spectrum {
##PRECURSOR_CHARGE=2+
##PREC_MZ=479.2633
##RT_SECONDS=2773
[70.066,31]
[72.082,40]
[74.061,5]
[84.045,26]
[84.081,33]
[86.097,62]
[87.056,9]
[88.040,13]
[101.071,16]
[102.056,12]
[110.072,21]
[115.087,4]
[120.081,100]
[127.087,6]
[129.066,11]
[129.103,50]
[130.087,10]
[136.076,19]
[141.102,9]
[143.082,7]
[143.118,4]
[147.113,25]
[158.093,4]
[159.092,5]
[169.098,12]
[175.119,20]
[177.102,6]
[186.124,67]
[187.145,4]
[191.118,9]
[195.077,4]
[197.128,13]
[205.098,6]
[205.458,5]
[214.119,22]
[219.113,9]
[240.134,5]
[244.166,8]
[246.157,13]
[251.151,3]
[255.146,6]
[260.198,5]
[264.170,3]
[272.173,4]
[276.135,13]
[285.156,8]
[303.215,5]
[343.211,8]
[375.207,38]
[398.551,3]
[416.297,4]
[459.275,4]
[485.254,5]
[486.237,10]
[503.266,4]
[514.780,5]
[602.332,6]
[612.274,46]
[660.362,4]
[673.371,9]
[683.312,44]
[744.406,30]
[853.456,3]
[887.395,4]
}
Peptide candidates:
1. NVAAVQPMK (0.99)
Modifications: none | Elemental formula: C41H72N12O12S | Intensity explained: 44% | Bonds covered: 6 of 8 | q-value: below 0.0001 | Stretches of unproven order: N1-V2, P7-M8
Fragment matches: {"imm(P)": 70.07, "imm(V)": 72.08, "imm(Q-NH3)": 84.05, "imm(K-NH3)": 84.08, "a1": 87.06, "imm(Q)": 101.07, "y1-H2O": 129.10, "y1-NH3": 130.09, "y1": 147.11, "a2": 186.12, "b2": 214.12, "b3": 285.16, "y3": 375.21, "y4-H2O": 485.25, "y4-NH3": 486.24, "y4": 503.27, "y5": 602.33, "y6": 673.37, "y7": 744.41}

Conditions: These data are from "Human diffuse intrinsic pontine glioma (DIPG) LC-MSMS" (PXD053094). The sample was sourced from Homo sapiens. Sample conditions: material: anti-Flag immunoprecipitate from whole-cell lysate; extract: Flag affinity pull-down, SDS-PAGE gel bands. The proteins underwent trypsin digestion. The peptide ions were fragmented by HCD; the mass spectrometer was Q Exactive HF.